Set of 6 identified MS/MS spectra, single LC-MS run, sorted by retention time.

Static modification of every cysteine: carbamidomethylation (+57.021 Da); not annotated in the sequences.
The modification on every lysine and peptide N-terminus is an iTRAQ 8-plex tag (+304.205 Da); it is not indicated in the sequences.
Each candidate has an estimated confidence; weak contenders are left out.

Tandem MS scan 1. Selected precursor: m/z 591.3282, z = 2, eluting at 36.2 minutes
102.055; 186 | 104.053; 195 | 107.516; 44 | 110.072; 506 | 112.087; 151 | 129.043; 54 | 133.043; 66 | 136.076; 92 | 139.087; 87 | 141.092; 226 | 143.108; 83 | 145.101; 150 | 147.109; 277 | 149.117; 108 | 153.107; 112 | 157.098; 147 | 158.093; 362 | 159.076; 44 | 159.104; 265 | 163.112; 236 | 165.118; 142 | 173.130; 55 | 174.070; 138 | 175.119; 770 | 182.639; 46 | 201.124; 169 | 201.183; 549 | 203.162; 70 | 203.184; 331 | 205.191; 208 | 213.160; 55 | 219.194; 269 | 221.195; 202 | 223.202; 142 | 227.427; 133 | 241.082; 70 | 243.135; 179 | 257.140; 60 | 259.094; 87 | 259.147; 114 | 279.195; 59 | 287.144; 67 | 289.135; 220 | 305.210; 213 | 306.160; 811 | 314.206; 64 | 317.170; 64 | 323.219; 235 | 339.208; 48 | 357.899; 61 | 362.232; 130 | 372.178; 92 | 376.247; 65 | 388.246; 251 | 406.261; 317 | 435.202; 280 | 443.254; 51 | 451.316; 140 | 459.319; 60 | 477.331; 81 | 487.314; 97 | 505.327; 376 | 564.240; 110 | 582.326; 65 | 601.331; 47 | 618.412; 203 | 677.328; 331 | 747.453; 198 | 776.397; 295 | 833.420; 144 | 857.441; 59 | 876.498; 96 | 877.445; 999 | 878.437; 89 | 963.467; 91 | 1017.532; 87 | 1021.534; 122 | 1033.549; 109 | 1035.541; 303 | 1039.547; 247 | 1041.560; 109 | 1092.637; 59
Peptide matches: {"TVLEEMR": "confident"}
Labelled peaks: y1 at 175.12 | y2 at 306.16 | y3 at 435.20 | y4 at 564.24 | y5 at 677.33 | y6 at 776.40 | b1 at 406.26 | b2 at 505.33 | b3 at 618.41 | b4 at 747.45 | b5 at 876.50 | y1-NH3 at 158.09 | y2-NH3 at 289.14 | b2-H2O at 487.31 | a2 at 477.33 | precursor-H2O(2+) at 582.33 | internal LEE at 372.18 | imm E at 102.06 | imm M at 104.05 | imm R-NH3 at 112.09 | tag ion at 305.21

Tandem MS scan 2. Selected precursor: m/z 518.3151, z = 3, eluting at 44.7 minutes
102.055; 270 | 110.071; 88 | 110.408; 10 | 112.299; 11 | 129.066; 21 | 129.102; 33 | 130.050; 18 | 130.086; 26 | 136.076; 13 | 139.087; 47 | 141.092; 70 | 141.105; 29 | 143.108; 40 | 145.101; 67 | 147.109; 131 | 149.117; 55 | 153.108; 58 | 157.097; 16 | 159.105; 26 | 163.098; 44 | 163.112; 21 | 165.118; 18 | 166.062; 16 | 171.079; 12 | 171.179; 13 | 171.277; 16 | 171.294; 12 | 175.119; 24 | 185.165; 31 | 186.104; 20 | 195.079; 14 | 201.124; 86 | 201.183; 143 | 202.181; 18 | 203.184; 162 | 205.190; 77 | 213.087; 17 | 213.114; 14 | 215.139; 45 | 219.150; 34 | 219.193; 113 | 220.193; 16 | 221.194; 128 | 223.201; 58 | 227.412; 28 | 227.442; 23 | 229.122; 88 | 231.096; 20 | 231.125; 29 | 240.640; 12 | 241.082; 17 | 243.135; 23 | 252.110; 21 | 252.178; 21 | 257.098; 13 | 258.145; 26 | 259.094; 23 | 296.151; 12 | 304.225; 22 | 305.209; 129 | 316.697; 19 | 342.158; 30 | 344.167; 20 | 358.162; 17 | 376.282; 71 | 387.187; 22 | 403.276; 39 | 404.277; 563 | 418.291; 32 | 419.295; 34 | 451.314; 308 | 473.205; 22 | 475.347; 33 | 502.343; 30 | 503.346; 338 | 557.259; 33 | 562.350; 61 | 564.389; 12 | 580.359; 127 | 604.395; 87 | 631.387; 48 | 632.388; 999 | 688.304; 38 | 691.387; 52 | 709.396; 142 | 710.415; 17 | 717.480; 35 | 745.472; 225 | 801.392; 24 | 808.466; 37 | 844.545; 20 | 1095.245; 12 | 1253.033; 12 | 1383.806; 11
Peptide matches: {"VVEIVEEK": "confident"}
Labelled peaks: y1 at 451.31 | y2 at 580.36 | y3 at 709.40 | y4 at 808.47 | b1 at 404.28 | b2 at 503.35 | b3 at 632.39 | b4 at 745.47 | b5 at 844.55 | y2-H2O at 562.35 | y3-H2O at 691.39 | a1 at 376.28 | a2 at 475.35 | a3 at 604.40 | a4 at 717.48 | internal EI-CO at 215.14 | internal EI at 243.14 | imm E at 102.06 | tag ion at 305.21

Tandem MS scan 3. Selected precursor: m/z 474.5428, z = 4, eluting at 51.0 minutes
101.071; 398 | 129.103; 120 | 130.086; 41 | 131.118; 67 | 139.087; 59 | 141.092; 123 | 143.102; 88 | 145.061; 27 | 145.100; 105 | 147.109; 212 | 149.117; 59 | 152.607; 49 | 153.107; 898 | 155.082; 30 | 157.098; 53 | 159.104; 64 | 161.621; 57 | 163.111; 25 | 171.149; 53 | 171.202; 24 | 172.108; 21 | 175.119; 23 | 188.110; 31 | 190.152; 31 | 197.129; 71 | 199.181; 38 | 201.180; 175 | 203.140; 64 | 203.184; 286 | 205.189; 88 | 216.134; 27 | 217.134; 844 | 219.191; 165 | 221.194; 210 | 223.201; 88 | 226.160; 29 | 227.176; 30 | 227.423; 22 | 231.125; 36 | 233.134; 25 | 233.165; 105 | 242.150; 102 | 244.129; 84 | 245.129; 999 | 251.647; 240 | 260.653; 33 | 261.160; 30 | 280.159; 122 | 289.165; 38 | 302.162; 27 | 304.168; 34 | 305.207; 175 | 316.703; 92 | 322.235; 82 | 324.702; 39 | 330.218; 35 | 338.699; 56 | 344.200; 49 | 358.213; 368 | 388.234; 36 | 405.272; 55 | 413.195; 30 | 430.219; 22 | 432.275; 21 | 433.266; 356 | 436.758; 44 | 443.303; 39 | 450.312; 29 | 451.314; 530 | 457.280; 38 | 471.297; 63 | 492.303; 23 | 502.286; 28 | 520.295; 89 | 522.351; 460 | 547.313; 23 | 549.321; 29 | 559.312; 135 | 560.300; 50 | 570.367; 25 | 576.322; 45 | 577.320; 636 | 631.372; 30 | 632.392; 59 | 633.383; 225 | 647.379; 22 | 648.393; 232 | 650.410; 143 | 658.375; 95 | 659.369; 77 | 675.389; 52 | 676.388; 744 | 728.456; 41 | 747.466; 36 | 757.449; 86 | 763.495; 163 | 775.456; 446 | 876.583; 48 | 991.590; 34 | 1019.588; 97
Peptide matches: {"QSGVVPFILQAK": "confident"}
Labelled peaks: y1 at 451.31 | y1(2+) at 226.16 | y2 at 522.35 | y3 at 650.41 | y4 at 763.50 | y5 at 876.58 | b1 at 433.27 | b2 at 520.30 | b3 at 577.32 | b4 at 676.39 | b5 at 775.46 | b7 at 1019.59 | y3-NH3 at 633.38 | b2-H2O at 502.29 | b3-H2O at 559.31 | b3-NH3 at 560.30 | b4-H2O at 658.38 | b4-NH3 at 659.37 | b5-H2O at 757.45 | a1 at 405.27 | a2 at 492.30 | a3 at 549.32 | a4 at 648.39 | internal SGV at 244.13 | internal VPFI at 457.28 | imm Q at 101.07

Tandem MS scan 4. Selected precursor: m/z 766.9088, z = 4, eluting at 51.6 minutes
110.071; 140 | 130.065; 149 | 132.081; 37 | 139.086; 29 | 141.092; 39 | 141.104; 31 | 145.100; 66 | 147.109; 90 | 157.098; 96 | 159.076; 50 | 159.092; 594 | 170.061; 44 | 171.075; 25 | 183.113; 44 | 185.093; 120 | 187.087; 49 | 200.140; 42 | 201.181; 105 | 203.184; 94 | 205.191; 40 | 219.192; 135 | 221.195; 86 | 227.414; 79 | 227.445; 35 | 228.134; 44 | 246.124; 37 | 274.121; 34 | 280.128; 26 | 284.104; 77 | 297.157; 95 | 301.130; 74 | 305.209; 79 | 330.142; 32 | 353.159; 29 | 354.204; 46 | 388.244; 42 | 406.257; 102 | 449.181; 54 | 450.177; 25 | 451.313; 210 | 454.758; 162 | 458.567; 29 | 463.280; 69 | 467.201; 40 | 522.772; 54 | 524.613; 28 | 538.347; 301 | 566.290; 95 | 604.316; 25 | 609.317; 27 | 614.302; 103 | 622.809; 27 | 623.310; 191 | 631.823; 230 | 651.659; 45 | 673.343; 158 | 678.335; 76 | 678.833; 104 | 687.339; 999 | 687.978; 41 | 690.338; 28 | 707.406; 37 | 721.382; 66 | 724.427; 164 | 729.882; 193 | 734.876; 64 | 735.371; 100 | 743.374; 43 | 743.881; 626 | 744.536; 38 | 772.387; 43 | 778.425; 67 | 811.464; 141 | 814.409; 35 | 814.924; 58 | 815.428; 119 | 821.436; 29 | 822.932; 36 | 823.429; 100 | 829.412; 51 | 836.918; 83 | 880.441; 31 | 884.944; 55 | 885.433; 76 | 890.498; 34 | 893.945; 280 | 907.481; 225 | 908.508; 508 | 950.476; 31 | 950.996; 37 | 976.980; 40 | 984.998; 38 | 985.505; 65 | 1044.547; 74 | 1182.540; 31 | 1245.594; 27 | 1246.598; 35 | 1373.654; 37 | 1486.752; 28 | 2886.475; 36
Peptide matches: {"TGPFAEHSNQLWNISAVPSWSK": "confident"}
Labelled peaks: y1 at 451.31 | y2 at 538.35 | y3 at 724.43 | y4 at 811.46 | y5 at 908.51 | y5(2+) at 454.76 | b1 at 406.26 | b2 at 463.28 | b4 at 707.41 | b5 at 778.43 | b6 at 907.48 | b7 at 1044.55 | b7(2+) at 522.77 | b8(2+) at 566.29 | b9 at 1245.59 | b9(2+) at 623.31 | b10 at 1373.65 | b10(2+) at 687.34 | b11 at 1486.75 | b11(2+) at 743.88 | b12(2+) at 836.92 | b13(2+) at 893.95 | b14(2+) at 950.48 | y3-NH3(2+) at 354.20 | y5-H2O at 890.50 | b9-H2O(2+) at 614.30 | b10-H2O(2+) at 678.34 | b10-NH3(2+) at 678.83 | b11-H2O(2+) at 734.88 | b11-NH3(2+) at 735.37 | b13-H2O(2+) at 884.94 | b13-NH3(2+) at 885.43 | b15-H2O(2+) at 985.00 | internal PS-CO at 157.10 | internal SA at 159.08 | internal PS at 185.09 | internal NI-CO at 200.14 | internal NI at 228.13 | internal WN at 301.13 | internal HSNQ at 467.20 | imm H at 110.07 | imm W at 159.09 | tag ion at 305.21 | b15-H2O(2+) M+1 at 985.51 | b9 M+1 at 1246.60

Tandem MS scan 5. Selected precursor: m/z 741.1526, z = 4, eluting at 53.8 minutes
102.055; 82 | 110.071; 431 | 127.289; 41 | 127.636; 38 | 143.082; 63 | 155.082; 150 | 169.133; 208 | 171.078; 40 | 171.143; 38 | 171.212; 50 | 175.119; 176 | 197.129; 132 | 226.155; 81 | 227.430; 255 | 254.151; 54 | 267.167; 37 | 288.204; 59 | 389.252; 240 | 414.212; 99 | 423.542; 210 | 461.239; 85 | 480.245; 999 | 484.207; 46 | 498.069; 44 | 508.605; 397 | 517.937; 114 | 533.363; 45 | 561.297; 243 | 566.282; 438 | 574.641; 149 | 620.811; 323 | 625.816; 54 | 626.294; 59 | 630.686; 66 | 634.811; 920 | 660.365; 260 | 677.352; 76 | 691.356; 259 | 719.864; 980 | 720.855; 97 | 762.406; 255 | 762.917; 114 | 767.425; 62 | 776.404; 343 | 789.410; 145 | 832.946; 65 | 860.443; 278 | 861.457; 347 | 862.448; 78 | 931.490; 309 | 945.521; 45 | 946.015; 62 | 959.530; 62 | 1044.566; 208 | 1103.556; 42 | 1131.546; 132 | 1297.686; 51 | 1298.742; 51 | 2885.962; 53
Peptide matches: {"ERGPEEEHLGILGPVIAAEVGDTIR": "confident"}
Labelled peaks: y1 at 175.12 | y2 at 288.20 | y3 at 389.25 | y5 at 561.30 | y6 at 660.37 | y7 at 789.41 | y8 at 860.44 | y9 at 931.49 | y10 at 1044.57 | b7 at 1131.55 | b7(2+) at 566.28 | b8(2+) at 634.81 | b8(3+) at 423.54 | b9(2+) at 691.36 | b9(3+) at 461.24 | b10(2+) at 719.86 | b10(3+) at 480.25 | b11(2+) at 776.40 | b11(3+) at 517.94 | b12(2+) at 832.95 | b13(2+) at 861.46 | b13(3+) at 574.64 | b15(2+) at 959.53 | b8-NH3(2+) at 626.29 | a7 at 1103.56 | internal AA at 143.08 | internal GP at 155.08 | internal PV-CO at 169.13 | internal PV at 197.13 | internal GPV at 254.15 | imm E at 102.06 | imm H at 110.07

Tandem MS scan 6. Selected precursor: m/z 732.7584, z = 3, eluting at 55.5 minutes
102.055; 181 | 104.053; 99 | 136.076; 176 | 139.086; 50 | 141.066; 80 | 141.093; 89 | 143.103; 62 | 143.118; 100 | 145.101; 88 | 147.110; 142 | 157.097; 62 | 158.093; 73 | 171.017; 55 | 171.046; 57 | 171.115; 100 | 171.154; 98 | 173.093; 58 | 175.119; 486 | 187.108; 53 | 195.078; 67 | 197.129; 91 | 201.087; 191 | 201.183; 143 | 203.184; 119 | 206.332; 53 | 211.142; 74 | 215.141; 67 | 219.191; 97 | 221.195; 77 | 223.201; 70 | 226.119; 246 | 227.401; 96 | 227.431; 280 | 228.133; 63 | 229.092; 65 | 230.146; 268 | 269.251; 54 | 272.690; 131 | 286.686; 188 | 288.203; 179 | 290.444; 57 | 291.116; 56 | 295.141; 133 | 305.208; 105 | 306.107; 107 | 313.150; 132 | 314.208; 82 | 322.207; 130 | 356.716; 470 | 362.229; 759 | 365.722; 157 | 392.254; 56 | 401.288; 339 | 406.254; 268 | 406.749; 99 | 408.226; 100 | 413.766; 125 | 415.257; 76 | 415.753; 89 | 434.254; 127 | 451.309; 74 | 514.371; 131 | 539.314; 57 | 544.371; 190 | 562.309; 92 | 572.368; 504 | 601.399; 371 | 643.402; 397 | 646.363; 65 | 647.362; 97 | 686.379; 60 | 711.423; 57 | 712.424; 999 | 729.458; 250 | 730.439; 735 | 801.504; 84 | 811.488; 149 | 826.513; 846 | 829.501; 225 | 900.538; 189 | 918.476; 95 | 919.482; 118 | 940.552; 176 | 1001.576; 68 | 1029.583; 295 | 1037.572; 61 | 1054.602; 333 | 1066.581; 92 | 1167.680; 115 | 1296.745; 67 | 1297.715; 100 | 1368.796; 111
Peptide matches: {"GPIASVAELNNPQSILLR": "confident"}
Labelled peaks: y1 at 175.12 | y2 at 288.20 | y3 at 401.29 | y4 at 514.37 | y5 at 601.40 | y6 at 729.46 | y7 at 826.51 | y7(2+) at 413.77 | y8 at 940.55 | y9 at 1054.60 | y10 at 1167.68 | y11 at 1296.75 | b1 at 362.23 | b3 at 572.37 | b4 at 643.40 | b5 at 730.44 | b6 at 829.50 | b7 at 900.54 | b8 at 1029.58 | y1-NH3 at 158.09 | y6-NH3(2+) at 356.72 | y9-NH3 at 1037.57 | b5-H2O at 712.42 | b6-H2O at 811.49 | a3 at 544.37 | internal AE-CO at 173.09 | internal SV at 187.11 | internal AE at 201.09 | internal PI at 211.14 | internal PQ at 226.12 | internal LN at 228.13 | internal NN at 229.09 | internal PQS-H2O at 295.14 | internal PQS at 313.15 | internal SIL at 314.21 | internal PQSIL at 539.31 | imm E at 102.06

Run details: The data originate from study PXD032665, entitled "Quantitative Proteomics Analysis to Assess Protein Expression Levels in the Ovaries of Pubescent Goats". In terms of species, the sample is from Capra hircus. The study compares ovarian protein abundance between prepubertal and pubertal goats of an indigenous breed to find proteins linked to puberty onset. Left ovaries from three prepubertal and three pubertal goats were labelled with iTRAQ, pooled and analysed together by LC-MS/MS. The sample: strain: Anhui white goat; material: ovary; itraq mix: prepubertal and pubertal ovaries. Protease for the digest: trypsin. Spectrometer: Q Exactive HF.